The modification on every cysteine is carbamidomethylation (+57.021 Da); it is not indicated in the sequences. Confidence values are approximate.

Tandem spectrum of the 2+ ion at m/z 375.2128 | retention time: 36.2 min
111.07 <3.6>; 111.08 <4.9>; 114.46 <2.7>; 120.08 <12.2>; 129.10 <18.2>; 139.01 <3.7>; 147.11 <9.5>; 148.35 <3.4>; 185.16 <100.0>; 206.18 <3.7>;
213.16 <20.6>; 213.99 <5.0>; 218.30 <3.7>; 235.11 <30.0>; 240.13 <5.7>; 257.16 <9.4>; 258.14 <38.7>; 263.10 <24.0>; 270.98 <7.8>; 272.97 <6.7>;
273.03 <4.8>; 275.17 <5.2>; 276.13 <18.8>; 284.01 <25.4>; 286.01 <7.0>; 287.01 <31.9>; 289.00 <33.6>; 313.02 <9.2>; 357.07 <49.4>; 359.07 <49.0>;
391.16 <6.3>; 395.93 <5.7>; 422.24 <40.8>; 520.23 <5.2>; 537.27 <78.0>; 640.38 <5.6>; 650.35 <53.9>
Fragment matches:
  147.11 y1 +K
  275.17 y2 +Q
  422.24 y3 +F
  537.27 y4 +D
  650.35 y5 +L
  213.16 b2 +VL
  129.10 y1-H2O
  257.16 y2-H2O
  258.14 y2-NH3
  520.23 y4-NH3
  185.16 a2
  235.11 internal-DF-CO
  263.10 internal-DF
  276.13 internal-FQ
  391.16 internal-DFQ
  120.08 imm F
Possible identities:
1) VLDFQK | 99%
Mass error: -1.2 ppm; Measured neutral mass: 748.411 Da; Order not shown by the fragments: none

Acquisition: Material from Homo sapiens was analysed. Fragmentation: HCD.